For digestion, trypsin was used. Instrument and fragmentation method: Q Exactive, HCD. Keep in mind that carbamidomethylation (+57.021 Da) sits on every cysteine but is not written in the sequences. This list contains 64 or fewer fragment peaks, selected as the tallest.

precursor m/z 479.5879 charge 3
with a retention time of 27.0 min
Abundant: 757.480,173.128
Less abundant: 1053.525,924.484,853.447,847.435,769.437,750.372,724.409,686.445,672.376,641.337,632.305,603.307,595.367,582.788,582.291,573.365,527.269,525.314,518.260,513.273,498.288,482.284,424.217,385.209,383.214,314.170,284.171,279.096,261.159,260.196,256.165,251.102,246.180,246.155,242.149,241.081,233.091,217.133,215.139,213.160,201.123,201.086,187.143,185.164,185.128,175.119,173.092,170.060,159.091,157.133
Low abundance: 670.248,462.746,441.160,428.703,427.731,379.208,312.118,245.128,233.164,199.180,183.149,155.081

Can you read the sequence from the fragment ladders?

Precursor: m/z 479.5879; charge: 3+; neutral mass: 1435.742 Da.

y ions: C-terminus first, starting mass water plus a proton (19.018):
y1 175.119: +156.101 = R
y2 246.155: +71.036 = A
y3 383.214: +137.059 = H
y4 482.284: +99.070 = V
y5 595.367: +113.083 = L/I
y6 724.409: +129.042 = E
y7 853.447: +129.038 = E
y8 924.484: +71.037 = A
y9 1053.525: +129.041 = E
Step from the last y ion to MH+: 383.22 = an unread stretch

Together the steps give <gap 383.22>EAEELVHAR, with each open stretch written as its mass. I and L are not distinguished.

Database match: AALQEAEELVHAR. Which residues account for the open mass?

AALQ weighs 383.217, for the gap of 383.22.
Peptide mass: 1435.742 Da (calculated).

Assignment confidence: 99%
Peak labels: y3 at 383.214, y10-NH3²⁺ at 582.788, y1 at 175.119, y6 at 724.409, y8 at 924.484, y10-H2O²⁺ at 582.291, y4 at 482.284, y5 at 595.367, y7 at 853.447, y2 at 246.155, y9 at 1053.525, y9-H2O²⁺ at 518.260, y9²⁺ at 527.269, b3 at 256.165, y8²⁺ at 462.746